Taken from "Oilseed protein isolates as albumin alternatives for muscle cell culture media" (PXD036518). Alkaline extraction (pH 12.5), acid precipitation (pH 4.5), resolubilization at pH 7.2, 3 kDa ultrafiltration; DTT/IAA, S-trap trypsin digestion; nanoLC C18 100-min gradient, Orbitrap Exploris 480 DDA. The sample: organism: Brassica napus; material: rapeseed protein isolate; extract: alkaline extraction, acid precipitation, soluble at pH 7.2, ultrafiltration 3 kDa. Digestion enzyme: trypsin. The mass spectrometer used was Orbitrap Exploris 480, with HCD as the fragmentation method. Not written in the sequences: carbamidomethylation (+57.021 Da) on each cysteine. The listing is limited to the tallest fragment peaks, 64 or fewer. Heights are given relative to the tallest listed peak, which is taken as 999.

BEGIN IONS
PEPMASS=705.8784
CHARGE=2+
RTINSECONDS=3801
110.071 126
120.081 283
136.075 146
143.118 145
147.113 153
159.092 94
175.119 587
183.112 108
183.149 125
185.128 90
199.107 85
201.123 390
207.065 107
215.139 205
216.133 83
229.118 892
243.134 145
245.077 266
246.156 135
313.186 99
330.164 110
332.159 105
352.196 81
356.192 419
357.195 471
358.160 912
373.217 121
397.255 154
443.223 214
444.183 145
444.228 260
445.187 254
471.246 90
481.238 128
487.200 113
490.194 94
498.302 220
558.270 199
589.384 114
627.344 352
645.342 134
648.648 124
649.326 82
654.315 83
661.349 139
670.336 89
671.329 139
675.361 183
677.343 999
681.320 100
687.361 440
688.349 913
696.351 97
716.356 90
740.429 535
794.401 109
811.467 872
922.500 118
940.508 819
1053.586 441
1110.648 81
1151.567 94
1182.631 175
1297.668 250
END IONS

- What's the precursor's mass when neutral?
  The calculation (m/z − 1.00728) × 2 returns 1409.742 Da.

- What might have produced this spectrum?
  * LDELEALETHLK [99%]

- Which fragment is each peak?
  imm. H: 110.071
y(1): 147.113
internal-AL: 185.128
a(2): 201.123
internal-EL-CO: 215.139
b(2): 229.118
internal-EL: 243.134
internal-DE: 245.077
a(3): 330.164
internal-THL: 352.196
b(3): 358.160
y(3): 397.255
b(4): 471.246
internal-LETH: 481.238
internal-DELE: 487.200
y(4): 498.302
y(5): 627.344
y(11)²⁺: 649.326
b(6): 671.329
y(6): 740.429
y(7): 811.467
y(8)-H2O: 922.500
y(8): 940.508
y(9): 1053.586
b(10): 1151.567
y(10): 1182.631
y(11): 1297.668

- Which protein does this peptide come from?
  BnaA06g13760D protein (BnaA06g13760D, A0A078GSE8, Brassica napus), residues 124 to 135 (not unique: other genes encoding it, 1).

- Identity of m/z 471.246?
  The ion b(4) accounts for m/z 471.246: the first 4 residues (LDEL), charge 1+.